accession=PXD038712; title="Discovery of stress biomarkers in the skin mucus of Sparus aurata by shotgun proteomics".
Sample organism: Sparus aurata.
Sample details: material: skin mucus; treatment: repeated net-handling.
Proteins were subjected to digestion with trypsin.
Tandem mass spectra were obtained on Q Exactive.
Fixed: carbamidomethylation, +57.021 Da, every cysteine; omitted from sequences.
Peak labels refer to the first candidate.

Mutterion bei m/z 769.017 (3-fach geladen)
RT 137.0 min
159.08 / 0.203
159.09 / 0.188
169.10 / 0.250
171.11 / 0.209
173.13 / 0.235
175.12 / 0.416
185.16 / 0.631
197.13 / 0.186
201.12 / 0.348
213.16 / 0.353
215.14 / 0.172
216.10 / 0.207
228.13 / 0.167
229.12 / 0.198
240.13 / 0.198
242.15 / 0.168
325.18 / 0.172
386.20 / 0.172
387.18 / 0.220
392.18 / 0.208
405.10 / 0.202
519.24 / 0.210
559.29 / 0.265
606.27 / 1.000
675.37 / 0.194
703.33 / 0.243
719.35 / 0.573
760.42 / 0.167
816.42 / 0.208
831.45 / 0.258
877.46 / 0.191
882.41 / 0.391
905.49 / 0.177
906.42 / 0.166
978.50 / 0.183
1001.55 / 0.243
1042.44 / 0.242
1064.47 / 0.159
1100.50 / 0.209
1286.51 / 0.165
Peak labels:
a2	185.16
b2	213.16
y3-H2O	386.20
y3-NH3	387.18
int. LDY	392.18
int. CDE	405.10
y4	519.24
y5	606.27
y6	719.35
y7	882.41
y8	1042.44
y10	1286.51
Top candidate: LVLDYLAACDECYISDQEK
Probability: 0.90
Next best: none found
Chemical formula: C99H153N23O36S2 | Theoretical neutral mass: 2304.0290 Da | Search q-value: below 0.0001 | Protein match: Glycine--tRNA ligase (GARS1, A0A671WH87) | Protein positions: 534-552